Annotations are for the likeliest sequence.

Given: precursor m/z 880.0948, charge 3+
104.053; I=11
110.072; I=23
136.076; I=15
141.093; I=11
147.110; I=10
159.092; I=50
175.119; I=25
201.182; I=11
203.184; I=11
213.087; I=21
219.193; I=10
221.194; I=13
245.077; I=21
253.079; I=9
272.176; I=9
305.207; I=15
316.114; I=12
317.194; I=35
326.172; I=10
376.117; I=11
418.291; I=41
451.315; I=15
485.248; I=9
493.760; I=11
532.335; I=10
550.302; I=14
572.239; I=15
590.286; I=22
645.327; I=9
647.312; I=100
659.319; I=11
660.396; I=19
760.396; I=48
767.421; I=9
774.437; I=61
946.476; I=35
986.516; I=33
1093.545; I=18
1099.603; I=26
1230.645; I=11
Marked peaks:
175.119  y1
317.194  y3
590.286  y6
647.312  y7
760.396  y8
946.476  y9
1093.545  y10
418.291  b1
532.335  b2
660.396  b3
774.437  b4
986.516  b6
1099.603  b7
1230.645  b8
213.087  internal-PD
245.077  internal-DE
316.114  internal-DEA
326.172  internal-PDL
376.117  internal-MDE
572.239  internal-PDLMD
104.053  imm. M
159.092  imm. W
Suggested sequence: [iTRAQ8plex]-INQNPDLMDEAFWIGGTDAAR
Confidence: almost certain, 99%
Chemical formula: C108[13C]7H176N31[15N]O37S
Theoretical neutral mass: 2637.2800 Da
Error: -6.6 ppm
Explained intensity: 75%
Bonds covered: 14 of 20
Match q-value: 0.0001
Organism: Penaeus vannamei
Measured neutral mass: 2637.263 Da
Stretches of unproven order: P5-D6, D9-A11, G16-D18

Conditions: Material from Penaeus vannamei was analysed. Experimental condition: material: hepatopancreas; treatment: white spot syndrome virus infection; time: 12 h post infection. The proteins had been digested by trypsin. Acquisition was done on Q Exactive HF.